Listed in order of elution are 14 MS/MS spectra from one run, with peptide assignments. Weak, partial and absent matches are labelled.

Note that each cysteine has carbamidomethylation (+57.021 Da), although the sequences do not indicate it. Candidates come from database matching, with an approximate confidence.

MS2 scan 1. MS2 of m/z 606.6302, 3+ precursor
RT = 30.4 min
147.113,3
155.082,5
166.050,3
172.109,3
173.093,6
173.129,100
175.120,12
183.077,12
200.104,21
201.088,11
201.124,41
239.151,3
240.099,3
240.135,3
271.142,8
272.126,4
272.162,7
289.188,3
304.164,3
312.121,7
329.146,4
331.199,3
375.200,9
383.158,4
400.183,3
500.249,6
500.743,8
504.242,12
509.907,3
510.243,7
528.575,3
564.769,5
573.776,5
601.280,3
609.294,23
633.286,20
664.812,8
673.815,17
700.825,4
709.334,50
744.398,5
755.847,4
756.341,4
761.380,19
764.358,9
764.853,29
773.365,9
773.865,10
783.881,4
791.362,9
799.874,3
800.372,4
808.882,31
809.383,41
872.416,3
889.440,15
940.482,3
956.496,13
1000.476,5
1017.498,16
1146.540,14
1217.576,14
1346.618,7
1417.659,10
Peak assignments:
int. AQ-CO: 172.11
int. AE-CO: 173.09
a2+: 173.13
y1+: 175.12
int. AE-H2O: 183.08
int. AQ: 200.10
int. AE: 201.09
b2+: 201.12
int. AQA: 271.14
int. AEA: 272.13
b3+: 272.16
y2+: 304.16
int. QAE: 329.15
y3+: 375.20
int. AQAE: 400.18
y8-H2O++: 500.25
y8-NH3++: 500.74
y4+: 504.24
y9-H2O++: 564.77
y9++: 573.78
y10++: 609.29
y5+: 633.29
y11-H2O++: 664.81
y11++: 673.82
y12-NH3++: 700.83
y12++: 709.33
y6+: 761.38
y13-H2O++: 764.36
y13-NH3++: 764.85
y13++: 773.37
y13++ isotope: 773.87
y14-H2O++: 799.87
y14-H2O++ isotope: 800.37
y14++: 808.88
y14++ isotope: 809.38
y7-NH3+: 872.42
y7+: 889.44
y8-NH3+: 1000.48
y8+: 1017.50
y9+: 1146.54
y10+: 1217.58
y11+: 1346.62
y12+: 1417.66
Ranked matches:
1. SLAQAEAEQQKEEAER picked at isotope +1, 0.99
Modifications: none
Elemental formula: C73H121N23O31
Calculated mass: 1815.8599 Da
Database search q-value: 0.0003
Taxon: Zalophus californianus
Neutral mass: 1816.869 Da (M+1 peak)
Order not shown by the fragments: S1-L2

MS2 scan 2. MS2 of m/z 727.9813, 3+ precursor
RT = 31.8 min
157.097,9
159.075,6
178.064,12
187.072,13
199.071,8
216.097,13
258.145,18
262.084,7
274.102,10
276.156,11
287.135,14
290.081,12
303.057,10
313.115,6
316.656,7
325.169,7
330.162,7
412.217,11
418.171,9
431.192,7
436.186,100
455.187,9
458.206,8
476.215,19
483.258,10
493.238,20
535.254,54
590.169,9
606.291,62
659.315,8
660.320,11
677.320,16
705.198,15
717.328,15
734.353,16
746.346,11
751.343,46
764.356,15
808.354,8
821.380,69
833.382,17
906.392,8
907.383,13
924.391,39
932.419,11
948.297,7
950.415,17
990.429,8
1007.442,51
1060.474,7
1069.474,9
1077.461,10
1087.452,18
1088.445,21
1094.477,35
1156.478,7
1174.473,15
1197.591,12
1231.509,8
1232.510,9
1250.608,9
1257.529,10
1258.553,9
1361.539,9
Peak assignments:
int. GE-CO: 159.08
int. GE: 187.07
int. SQ: 216.10
y2-H2O+: 258.15
int. CE-CO: 262.08
int. SGE: 274.10
y2+: 276.16
b5-NH3++: 287.14
int. CE: 290.08
b6-H2O++: 330.16
y3-H2O+: 418.17
y3+: 436.19
b4-NH3+: 476.22
b4+: 493.24
y4+: 535.25
y5+: 606.29
b6-H2O+: 659.32
b6-H2O+ isotope: 660.32
b6+: 677.32
y6-NH3+: 717.33
y6+: 734.35
b7-H2O+: 746.35
b7+: 764.36
y7+: 821.38
b8-H2O+: 906.39
b8+: 924.39
y8-H2O+: 932.42
y8+: 950.42
y9-NH3+: 990.43
y9+: 1007.44
y10-NH3+: 1077.46
b9+: 1087.45
y10+: 1094.48
b10-H2O+: 1156.48
b10+: 1174.47
b11+: 1231.51
b11+ isotope: 1232.51
y11+: 1257.53
Ranked matches:
1. KYSNPSSCYSGESQAVCEK picked at isotope +1, 0.99
Modifications: only the fixed ones
Elemental formula: C89H137N25O35S2
Calculated mass: 2179.9150 Da
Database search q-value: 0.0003
Taxon: Zalophus californianus
Neutral mass: 2180.922 Da (M+1 peak)
Order not shown by the fragments: K1-N4, P5-S6, E18-K19

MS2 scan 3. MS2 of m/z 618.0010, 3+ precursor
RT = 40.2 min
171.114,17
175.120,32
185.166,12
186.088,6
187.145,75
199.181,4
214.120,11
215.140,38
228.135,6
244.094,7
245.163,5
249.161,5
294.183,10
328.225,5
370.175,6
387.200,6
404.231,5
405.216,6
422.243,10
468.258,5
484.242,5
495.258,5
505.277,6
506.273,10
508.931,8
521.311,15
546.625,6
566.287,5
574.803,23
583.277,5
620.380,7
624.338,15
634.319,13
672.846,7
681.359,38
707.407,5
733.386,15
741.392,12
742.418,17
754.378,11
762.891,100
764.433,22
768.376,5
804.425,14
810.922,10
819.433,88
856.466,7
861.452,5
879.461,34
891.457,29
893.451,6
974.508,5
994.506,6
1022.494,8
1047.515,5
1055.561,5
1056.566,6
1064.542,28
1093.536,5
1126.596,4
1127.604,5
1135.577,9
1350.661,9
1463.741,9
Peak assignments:
y1+: 175.12
a2+: 185.17
y8-NH3++: 484.24
y6+: 742.42
y7+: 856.47
b10+: 994.51
y9+: 1055.56
y9+ isotope: 1056.57
y10+: 1126.60
y10+ isotope: 1127.60
Ranked matches:
1. VIPEDGLAAQNPENVKR picked at isotope +2, 0.75
Neutral mass: 1850.981 Da (M+2 peak)

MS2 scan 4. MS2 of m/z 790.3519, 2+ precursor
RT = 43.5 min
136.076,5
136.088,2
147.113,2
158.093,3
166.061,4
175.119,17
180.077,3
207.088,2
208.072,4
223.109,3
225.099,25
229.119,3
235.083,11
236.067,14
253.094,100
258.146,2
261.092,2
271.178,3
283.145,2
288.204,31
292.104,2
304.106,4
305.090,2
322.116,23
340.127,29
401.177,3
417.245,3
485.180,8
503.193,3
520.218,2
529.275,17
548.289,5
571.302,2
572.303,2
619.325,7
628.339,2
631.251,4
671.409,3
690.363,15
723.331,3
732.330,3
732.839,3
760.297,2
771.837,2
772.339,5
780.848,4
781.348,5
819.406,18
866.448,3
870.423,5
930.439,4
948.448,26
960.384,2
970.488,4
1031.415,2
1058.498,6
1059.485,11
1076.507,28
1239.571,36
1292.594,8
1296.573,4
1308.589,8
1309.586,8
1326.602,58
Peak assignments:
imm Y: 136.08
y1-NH3+: 158.09
y1+: 175.12
a2+: 225.10
b2-H2O+: 235.08
b2+: 253.09
int. ME: 261.09
y2-NH3+: 271.18
y2+: 288.20
b3-H2O+: 322.12
b3+: 340.13
y3+: 417.25
b4-H2O+: 485.18
b4+: 503.19
y4+: 548.29
y5+: 619.33
b5+: 631.25
y6+: 690.36
y12-H2O++: 723.33
y12++: 732.33
b6+: 760.30
p-H2O++: 780.85
p-H2O++ isotope: 781.35
y7+: 819.41
y8-H2O+: 930.44
y8+: 948.45
b8+: 960.38
b9+: 1031.42
y9-H2O+: 1058.50
y9-NH3+: 1059.49
y9+: 1076.51
y10+: 1239.57
y11-H2O+: 1308.59
y11-NH3+: 1309.59
y11+: 1326.60
Ranked matches:
1. DHSYQEEAAMELR picked at isotope +1, 0.99
Modifications: none
Elemental formula: C65H99N19O25S
Calculated mass: 1577.6780 Da
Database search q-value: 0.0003
Taxon: Zalophus californianus
Neutral mass: 1578.689 Da (M+1 peak)
Order not shown by the fragments: none

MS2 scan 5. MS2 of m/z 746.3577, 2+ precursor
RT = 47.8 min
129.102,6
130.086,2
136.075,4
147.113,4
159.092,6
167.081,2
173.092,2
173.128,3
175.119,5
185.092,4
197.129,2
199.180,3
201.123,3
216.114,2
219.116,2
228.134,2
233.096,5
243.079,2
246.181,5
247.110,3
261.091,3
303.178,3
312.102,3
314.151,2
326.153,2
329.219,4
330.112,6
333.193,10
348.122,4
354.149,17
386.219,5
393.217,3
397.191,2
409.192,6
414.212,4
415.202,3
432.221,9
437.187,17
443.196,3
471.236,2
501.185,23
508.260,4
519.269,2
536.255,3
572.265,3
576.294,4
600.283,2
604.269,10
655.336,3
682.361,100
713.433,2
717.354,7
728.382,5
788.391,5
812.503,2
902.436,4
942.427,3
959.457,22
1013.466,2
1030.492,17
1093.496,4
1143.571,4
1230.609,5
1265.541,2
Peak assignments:
y1+: 175.12
a2+: 233.10
b2-H2O+: 243.08
b2+: 261.09
y3+: 303.18
b3-H2O+: 330.11
b3+: 348.12
y4-H2O+: 414.21
y4+: 432.22
b4-H2O+: 443.20
y6+: 604.27
y7+: 717.35
y8+: 788.39
y9+: 902.44
y10-NH3+: 942.43
y10+: 959.46
y11-NH3+: 1013.47
y11+: 1030.49
y12+: 1143.57
y13+: 1230.61
Ranked matches:
1. EMSLAGNALGDEGAR picked at isotope +1, 0.90
Modifications: none
Elemental formula: C59H99N19O24S
Calculated mass: 1489.6831 Da
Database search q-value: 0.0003
Taxon: Zalophus californianus
Neutral mass: 1490.701 Da (M+1 peak)
Order not shown by the fragments: E1-M2, G10-D11, G13-A14

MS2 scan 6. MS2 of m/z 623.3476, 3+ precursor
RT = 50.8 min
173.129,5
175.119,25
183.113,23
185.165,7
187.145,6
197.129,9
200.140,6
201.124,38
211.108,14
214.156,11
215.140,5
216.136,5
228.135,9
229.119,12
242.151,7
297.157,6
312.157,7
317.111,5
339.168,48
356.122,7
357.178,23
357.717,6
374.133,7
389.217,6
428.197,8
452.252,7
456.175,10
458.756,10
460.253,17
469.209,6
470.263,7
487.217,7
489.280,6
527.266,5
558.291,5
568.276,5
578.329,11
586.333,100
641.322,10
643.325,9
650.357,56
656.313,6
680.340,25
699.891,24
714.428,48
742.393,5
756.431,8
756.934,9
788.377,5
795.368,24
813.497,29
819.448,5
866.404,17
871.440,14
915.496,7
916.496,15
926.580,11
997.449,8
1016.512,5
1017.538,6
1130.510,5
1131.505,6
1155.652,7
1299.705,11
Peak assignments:
y1+: 175.12
a2+: 200.14
b2-NH3+: 211.11
b2+: 228.14
b3-H2O+: 339.17
b3+: 357.18
b4-H2O+: 452.25
b4+: 470.26
y12++: 699.89
y13++: 756.43
y13++ isotope: 756.93
Ranked matches:
1. VQELQDKLSPLAQ[Deamidated]ELR, 0.25
2. VQELQ[Deamidated]DKLSPLAQELR, 0.15
Neutral mass: 1867.021 Da

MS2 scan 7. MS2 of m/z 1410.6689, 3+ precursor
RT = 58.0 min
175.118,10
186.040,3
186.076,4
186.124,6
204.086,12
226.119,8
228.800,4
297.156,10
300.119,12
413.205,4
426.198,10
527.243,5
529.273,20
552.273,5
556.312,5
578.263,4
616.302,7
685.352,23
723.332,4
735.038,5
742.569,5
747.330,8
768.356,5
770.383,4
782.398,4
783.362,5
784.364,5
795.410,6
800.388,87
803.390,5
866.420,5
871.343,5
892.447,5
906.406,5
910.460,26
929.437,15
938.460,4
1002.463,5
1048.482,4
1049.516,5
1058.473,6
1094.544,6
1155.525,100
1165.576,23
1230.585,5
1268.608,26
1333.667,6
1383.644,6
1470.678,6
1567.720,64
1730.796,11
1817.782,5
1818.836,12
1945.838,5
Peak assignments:
y1+: 175.12
int. GK: 186.12
int. PQ: 226.12
int. PAQ: 297.16
int. PSD: 300.12
int. PSDL: 413.21
int. PAQE: 426.20
int. PAQET: 527.24
y4+: 529.27
int. PSAPAQ: 552.27
b6+: 556.31
y10++: 578.26
y5+: 616.30
b7+: 685.35
b8+: 782.40
y7-NH3+: 783.36
y14++: 784.36
y7+: 800.39
b18-NH3++: 866.42
b9-H2O+: 892.45
b9+: 910.46
y8+: 929.44
y9+: 1058.47
b11+: 1094.54
y10+: 1155.53
b12+: 1165.58
y11+: 1268.61
b14+: 1333.67
y12+: 1383.64
y13+: 1470.68
y14+: 1567.72
y15+: 1730.80
Ranked matches:
1. GLEAGKEPQPSAPAQETGYSTLAQSYPSDLPEEPSSPQER picked at isotope +1, 0.85
Modifications: none
Elemental formula: C181H278N48O69
Calculated mass: 4227.9720 Da
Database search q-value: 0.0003
Taxon: Zalophus californianus
Neutral mass: 4228.985 Da (M+1 peak)
Order not shown by the fragments: G1-K6, P10-S11, P13-A14, Q15-S25, P34-S35, P37-E39

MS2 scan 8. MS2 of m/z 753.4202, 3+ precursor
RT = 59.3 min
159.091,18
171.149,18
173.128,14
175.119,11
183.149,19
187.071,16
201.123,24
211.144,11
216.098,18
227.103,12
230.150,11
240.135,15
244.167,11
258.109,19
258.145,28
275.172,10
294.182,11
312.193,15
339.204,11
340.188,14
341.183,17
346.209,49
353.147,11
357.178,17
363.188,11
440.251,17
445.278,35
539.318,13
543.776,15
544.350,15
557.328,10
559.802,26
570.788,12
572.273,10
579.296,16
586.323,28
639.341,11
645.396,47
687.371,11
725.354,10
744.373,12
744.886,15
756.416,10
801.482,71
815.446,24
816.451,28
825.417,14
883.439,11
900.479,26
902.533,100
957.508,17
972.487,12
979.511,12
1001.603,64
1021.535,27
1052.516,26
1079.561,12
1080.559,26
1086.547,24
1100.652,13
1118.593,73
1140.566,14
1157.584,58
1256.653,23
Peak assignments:
int. VT-CO: 173.13
int. GE: 187.07
int. VT: 201.12
int. TN: 216.10
b2+: 230.15
int. EQ: 258.11
y2-NH3+: 258.15
y2+: 275.17
b3-H2O+: 341.18
y3+: 346.21
int. EQV: 357.18
y4+: 445.28
b10++: 543.78
y5+: 544.35
b11-NH3++: 570.79
b11++: 579.30
b5+: 586.32
y6+: 645.40
b6+: 687.37
y8+: 801.48
b8+: 900.48
y9+: 902.53
b9+: 957.51
y10+: 1001.60
b10+: 1086.55
b11-NH3+: 1140.57
b11+: 1157.58
b12+: 1256.65
Ranked matches:
1. TKEQVTNVGEAVVTGVTVVAQK picked at isotope +1, 0.99
Modifications: none
Elemental formula: C97H169N27O34
Calculated mass: 2256.2325 Da
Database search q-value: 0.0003
Taxon: Zalophus californianus
Neutral mass: 2257.239 Da (M+1 peak)
Order not shown by the fragments: T1-K2, E3-V5, N7-V8, G15-V16, Q21-K22

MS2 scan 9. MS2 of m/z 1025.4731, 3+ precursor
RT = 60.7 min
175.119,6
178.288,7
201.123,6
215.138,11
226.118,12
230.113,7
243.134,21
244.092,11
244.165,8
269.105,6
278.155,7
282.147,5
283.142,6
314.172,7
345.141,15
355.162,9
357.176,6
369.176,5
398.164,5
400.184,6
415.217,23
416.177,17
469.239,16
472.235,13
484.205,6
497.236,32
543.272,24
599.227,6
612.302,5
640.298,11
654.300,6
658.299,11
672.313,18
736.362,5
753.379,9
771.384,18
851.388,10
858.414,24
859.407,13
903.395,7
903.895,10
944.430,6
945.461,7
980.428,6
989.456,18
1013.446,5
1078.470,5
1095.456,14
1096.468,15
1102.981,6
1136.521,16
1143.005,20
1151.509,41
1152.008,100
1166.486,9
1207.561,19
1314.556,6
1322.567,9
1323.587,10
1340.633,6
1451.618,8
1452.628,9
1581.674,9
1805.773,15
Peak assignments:
a2+: 215.14
int. PQ: 226.12
int. TQ: 230.11
b2+: 243.13
int. QD: 244.09
int. HM: 269.11
y2+: 278.16
int. PPS: 282.15
b3+: 314.17
int. TQD: 345.14
int. PQE: 355.16
int. QDL: 357.18
int. PPSS: 369.18
int. PSSGA: 400.18
b4+: 415.22
int. ATQD: 416.18
y4+: 472.24
int. PQEE: 484.21
int. PPSSGA: 497.24
b5+: 543.27
int. PQEED: 599.23
b6-H2O+: 640.30
y6-H2O+: 654.30
b6+: 658.30
y6+: 672.31
b7-H2O+: 753.38
b7+: 771.38
y8+: 858.41
y16++: 903.40
y16++ isotope: 903.90
y9+: 989.46
y21++: 1102.98
y10+: 1136.52
y22-NH3++: 1143.01
y22++: 1151.51
y22++ isotope: 1152.01
y11+: 1207.56
y12+: 1322.57
y13+: 1451.62
y13+ isotope: 1452.63
y16+: 1805.77
Ranked matches:
1. LEATQDLPPSSGAPQEEDAFMSVEAGHMK picked at isotope +2, 0.99
Modifications: none
Elemental formula: C130H202N34O48S2
Calculated mass: 3071.3852 Da
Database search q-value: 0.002
Taxon: Zalophus californianus
Neutral mass: 3073.397 Da (M+2 peak)
Order not shown by the fragments: L1-E2, P9-A13, P14-E16, S22-V23, E24-A25, G26-H27, M28-K29

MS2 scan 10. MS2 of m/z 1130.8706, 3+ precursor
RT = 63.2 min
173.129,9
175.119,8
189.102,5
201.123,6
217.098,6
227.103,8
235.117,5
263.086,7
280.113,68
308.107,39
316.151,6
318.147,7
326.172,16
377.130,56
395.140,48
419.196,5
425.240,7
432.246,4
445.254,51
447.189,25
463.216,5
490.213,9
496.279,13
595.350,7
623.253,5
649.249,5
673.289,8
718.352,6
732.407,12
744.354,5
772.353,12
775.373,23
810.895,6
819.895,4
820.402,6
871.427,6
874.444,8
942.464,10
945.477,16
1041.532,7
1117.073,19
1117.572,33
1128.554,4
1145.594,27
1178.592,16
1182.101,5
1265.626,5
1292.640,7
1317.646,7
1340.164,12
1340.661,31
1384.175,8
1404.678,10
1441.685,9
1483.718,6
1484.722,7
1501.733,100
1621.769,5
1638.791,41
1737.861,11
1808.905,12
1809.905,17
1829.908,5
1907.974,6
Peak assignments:
int. SI-CO: 173.13
y1+: 175.12
int. SI: 201.12
int. EP: 227.10
a2+: 280.11
b2+: 308.11
int. SID: 316.15
int. PGY: 318.15
int. PEV: 326.17
b3-H2O+: 377.13
b3+: 395.14
int. PEVV: 425.24
y4+: 445.25
int. PGYE: 447.19
b4-H2O+: 490.21
int. PEVVA: 496.28
int. PEVVAV: 595.35
b5+: 623.25
int. PGYEPE: 673.29
y7+: 718.35
y8+: 775.37
y17-H2O++: 810.90
y17++: 819.90
y17++ isotope: 820.40
y9+: 874.44
y10+: 945.48
y23++: 1117.07
y23++ isotope: 1117.57
y12+: 1145.59
y14+: 1317.65
y27++: 1340.16
y27++ isotope: 1340.66
y15+: 1404.68
y16-H2O+: 1483.72
y16-H2O+ isotope: 1484.72
y16+: 1501.73
y17-NH3+: 1621.77
y17+: 1638.79
y18+: 1737.86
y19+: 1808.91
y19+ isotope: 1809.91
y20+: 1907.97
Ranked matches:
1. CFSIDSPGYEPEVVAVHPSGDTVAVGGTDGNVR picked at isotope +2, 0.99
Modifications: only the fixed ones
Elemental formula: C145H222N40O52S
Calculated mass: 3387.5677 Da
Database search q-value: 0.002
Taxon: Zalophus californianus
Neutral mass: 3389.590 Da (M+2 peak)
Order not shown by the fragments: C1-F2, I4-D5, P7-E10, P11-V13, G20-D21, T22-V23, G27-D29, G30-V32

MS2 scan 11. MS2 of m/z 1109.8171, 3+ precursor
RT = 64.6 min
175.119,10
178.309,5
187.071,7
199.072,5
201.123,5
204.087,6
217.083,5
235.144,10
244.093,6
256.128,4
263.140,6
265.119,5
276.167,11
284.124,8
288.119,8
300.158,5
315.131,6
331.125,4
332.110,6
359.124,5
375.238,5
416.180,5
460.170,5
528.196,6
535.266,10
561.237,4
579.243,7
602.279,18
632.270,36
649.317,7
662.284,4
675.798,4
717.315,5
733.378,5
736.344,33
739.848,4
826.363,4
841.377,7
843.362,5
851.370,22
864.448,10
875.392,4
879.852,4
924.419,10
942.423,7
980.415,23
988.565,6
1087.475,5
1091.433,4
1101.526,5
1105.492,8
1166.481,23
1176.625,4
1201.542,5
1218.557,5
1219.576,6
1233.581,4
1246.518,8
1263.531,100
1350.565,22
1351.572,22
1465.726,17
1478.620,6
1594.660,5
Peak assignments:
y1+: 175.12
int. GE: 187.07
int. SE-H2O: 199.07
int. VT: 201.12
int. SE: 217.08
a2+: 235.14
int. DQ: 244.09
b2+: 263.14
int. YT: 265.12
y2+: 276.17
int. PGE: 284.12
int. TGE: 288.12
int. LDA: 300.16
int. GEQ: 315.13
int. DQS: 331.13
int. SED: 332.11
y3+: 375.24
int. TGEQ: 416.18
int. SEDQ: 460.17
int. PGEED: 528.20
y4+: 535.27
y11++: 632.27
y5+: 649.32
y6+: 736.34
b7+: 841.38
y7+: 851.37
b8-H2O+: 924.42
b8+: 942.42
y8+: 980.42
b9-H2O+: 1087.48
y9-H2O+: 1091.43
b9+: 1105.49
y10+: 1166.48
b10-NH3+: 1201.54
b10+: 1218.56
y11-NH3+: 1246.52
y11+: 1263.53
y12+: 1350.57
y12+ isotope: 1351.57
y13+: 1478.62
Ranked matches:
1. VYTGEQYTYILDASEDQSPGEEDSNCVTR picked at isotope +1, 0.98
Modifications: only the fixed ones
Elemental formula: C139H208N36O57S
Calculated mass: 3325.4205 Da
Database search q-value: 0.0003
Taxon: Zalophus californianus
Neutral mass: 3326.429 Da (M+1 peak)
Order not shown by the fragments: V1-Y2, T3-Y7, L11-D16, G20-E21

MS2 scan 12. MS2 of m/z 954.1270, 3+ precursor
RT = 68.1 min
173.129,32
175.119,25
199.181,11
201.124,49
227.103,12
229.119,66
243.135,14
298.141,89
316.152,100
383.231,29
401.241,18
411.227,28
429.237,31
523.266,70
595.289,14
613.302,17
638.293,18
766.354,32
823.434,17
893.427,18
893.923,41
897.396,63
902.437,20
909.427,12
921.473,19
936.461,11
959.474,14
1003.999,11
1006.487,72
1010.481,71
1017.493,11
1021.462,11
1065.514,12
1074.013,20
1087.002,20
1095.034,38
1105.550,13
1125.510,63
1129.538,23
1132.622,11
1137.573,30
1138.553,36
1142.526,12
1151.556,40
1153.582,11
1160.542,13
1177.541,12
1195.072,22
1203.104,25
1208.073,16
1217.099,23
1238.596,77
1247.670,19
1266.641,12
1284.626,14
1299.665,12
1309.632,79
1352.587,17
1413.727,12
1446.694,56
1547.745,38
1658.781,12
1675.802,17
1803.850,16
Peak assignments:
y1+: 175.12
a2+: 201.12
b2+: 229.12
int. LE: 243.14
b3-H2O+: 298.14
b3+: 316.15
a4+: 401.24
b4-H2O+: 411.23
b4+: 429.24
y4+: 523.27
y5+: 638.29
y6+: 766.35
y15-H2O++: 893.43
y15-NH3++: 893.92
y7+: 897.40
y15++: 902.44
y8+: 1010.48
y18++: 1095.03
y9+: 1125.51
b20-NH3++: 1160.54
y10+: 1238.60
y11+: 1309.63
b12+: 1413.73
y12+: 1446.69
y13+: 1547.75
y14-NH3+: 1658.78
y14+: 1675.80
y15+: 1803.85
Ranked matches:
1. IDSLLENDRQQTHALDIMQDSFNR picked at isotope +1, 0.95
Modifications: none
Elemental formula: C119H191N37O43S
Calculated mass: 2858.3617 Da
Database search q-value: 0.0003
Taxon: Zalophus californianus
Neutral mass: 2859.359 Da (M+1 peak)
Order not shown by the fragments: I1-D2, L5-E6, N7-R9, S21-N23

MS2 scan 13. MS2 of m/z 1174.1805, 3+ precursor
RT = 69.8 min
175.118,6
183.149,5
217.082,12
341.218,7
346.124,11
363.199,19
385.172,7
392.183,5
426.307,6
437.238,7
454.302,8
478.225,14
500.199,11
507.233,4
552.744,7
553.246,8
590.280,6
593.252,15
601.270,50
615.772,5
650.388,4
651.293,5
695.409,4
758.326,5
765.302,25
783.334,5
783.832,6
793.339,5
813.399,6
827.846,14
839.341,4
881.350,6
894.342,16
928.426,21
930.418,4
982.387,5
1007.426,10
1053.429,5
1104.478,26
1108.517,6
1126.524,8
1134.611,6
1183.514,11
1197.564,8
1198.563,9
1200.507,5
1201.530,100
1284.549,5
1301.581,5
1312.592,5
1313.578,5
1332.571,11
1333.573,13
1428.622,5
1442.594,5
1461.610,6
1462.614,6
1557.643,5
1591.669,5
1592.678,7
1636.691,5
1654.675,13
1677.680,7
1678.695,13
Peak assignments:
y1+: 175.12
int. SE: 217.08
b4+: 341.22
int. SEE: 346.12
y3+: 363.20
int. DPTA: 385.17
a5+: 426.31
int. PPLE: 437.24
b5+: 454.30
y4+: 478.23
int. PTADD: 500.20
y10++: 552.74
y10++ isotope: 553.25
y5+: 593.25
y11++: 601.27
y7+: 765.30
b8+: 813.40
y15++: 839.34
y8+: 894.34
b9+: 928.43
y9+: 1007.43
y10+: 1104.48
b11-H2O+: 1108.52
b11+: 1126.52
y11-H2O+: 1183.51
b12+: 1197.56
b12+ isotope: 1198.56
y11+: 1201.53
b13+: 1312.59
y12+: 1332.57
y12+ isotope: 1333.57
y13+: 1461.61
y13+ isotope: 1462.61
y15+: 1677.68
y15+ isotope: 1678.70
Ranked matches:
1. LGLGIDEDDPTADDSSAAVSEEMPPLEGDDDTSR picked at isotope +1, 0.99
Modifications: none
Elemental formula: C142H223N37O65S
Calculated mass: 3518.5002 Da
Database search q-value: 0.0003
Neutral mass: 3519.520 Da (M+1 peak)
Order not shown by the fragments: L1-G4, D6-D8, P10-T11, D14-V19, S20-E21, G28-D29, T32-S33

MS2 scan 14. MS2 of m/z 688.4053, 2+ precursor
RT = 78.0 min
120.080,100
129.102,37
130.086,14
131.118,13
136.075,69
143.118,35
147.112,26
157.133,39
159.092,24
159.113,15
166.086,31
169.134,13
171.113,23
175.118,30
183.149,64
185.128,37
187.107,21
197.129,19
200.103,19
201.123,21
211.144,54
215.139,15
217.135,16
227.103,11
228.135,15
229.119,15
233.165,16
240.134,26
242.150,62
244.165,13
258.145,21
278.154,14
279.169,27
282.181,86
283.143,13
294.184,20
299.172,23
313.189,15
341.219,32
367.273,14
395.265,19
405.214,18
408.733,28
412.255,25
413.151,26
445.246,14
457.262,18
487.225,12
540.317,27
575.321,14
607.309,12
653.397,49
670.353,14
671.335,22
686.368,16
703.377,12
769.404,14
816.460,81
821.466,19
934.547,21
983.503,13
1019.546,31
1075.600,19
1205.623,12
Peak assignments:
imm F: 120.08
imm Y: 136.08
y1+: 166.09
b2+: 242.15
y2+: 279.17
int. PIA: 282.18
int. QVA: 299.17
int. AQL: 313.19
b3+: 341.22
int. PIAI: 395.27
int. QLY: 405.21
b4+: 412.26
int. YPIA: 445.25
b5+: 540.32
b6+: 653.40
b7+: 816.46
Ranked matches:
1. LQVAQLYPIAIF, 0.99
Modifications: none
Elemental formula: C68H106N14O16
Calculated mass: 1374.7911 Da
Precursor error: +3.6 ppm
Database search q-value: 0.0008
Taxon: Zalophus californianus
Neutral mass: 1374.796 Da
Order not shown by the fragments: L1-Q2, P8-A10

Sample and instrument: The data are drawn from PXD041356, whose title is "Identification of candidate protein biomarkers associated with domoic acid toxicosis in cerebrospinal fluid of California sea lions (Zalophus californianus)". The analysed material came from Zalophus californianus. Proteomics of cerebrospinal fluid from stranded California sea lions to find candidate biomarkers of domoic acid toxicosis. Animals were grouped as acute toxicosis (n=8), chronic toxicosis (n=19) or no toxicosis (n=13), with 40 post-mortem CSF samples analysed label-free. Sample conditions: material: cerebrospinal fluid; setting: stranded animals in rehabilitation, collected post-mortem. Peptides were generated by digestion with trypsin. The instrument in this experiment was Orbitrap Fusion Lumos.